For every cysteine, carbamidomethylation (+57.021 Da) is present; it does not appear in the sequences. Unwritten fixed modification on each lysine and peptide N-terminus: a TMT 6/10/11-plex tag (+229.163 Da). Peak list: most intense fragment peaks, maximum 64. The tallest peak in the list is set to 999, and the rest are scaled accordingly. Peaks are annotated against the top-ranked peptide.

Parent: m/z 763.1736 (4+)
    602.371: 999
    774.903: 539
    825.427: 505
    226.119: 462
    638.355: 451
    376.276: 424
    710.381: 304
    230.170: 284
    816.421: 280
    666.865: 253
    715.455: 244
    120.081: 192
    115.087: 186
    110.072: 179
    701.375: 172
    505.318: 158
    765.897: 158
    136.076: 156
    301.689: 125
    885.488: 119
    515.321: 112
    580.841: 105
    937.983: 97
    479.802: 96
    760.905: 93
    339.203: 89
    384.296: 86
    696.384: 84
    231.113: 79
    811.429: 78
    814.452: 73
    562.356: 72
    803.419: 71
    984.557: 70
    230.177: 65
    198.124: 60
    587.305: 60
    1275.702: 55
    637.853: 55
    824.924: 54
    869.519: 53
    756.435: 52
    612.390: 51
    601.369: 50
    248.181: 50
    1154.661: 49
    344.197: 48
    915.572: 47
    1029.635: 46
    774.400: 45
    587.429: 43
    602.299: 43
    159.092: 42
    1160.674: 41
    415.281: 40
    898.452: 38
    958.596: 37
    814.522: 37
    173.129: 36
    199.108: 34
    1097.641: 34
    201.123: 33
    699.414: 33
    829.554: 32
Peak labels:
376.28 y1
505.32 y2
602.37 y3
301.69 y3^2
715.46 y4
814.52 y5
915.57 y6
587.43 b1
829.55 b3
415.28 b3^2
958.60 b4
479.80 b4^2
1029.64 b5
515.32 b5^2
1160.67 b6
580.84 b6^2
1275.70 b7
638.36 b7^2
666.87 b8^2
710.38 b9^2
774.90 b10^2
825.43 b11^2
937.98 b13^2
701.38 b9-18^2
765.90 b10-18^2
816.42 b11-18^2
173.13 TV-28 internal
198.12 PQ-28 internal
199.11 TP internal
201.12 TV internal
226.12 PQ internal
339.20 PQL internal
120.08 imm. F
230.17 tag ion
Match: KIEEAMDGSETPQLFTVLPEK
Assignment confidence: 99%
Mods: only the fixed ones; Formula: C128[13C]12H228N27[15N]3O42S; Mass error: -0.3 ppm; Explained intensity: 75%; Bond coverage: 17 of 20; Source protein: Splicing factor 3B subunit 2 (SF3B2, Q13435); Protein positions: 770-790; Neutral mass: 3048.665 Da; Order taken from the database: I2-E3, P12-Q13, L14-F15

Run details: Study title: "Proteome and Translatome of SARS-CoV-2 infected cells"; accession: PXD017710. Species of origin: Homo sapiens. Digestion was done with trypsin. For these measurements the instrument was Q Exactive HF and fragmentation was done by HCD.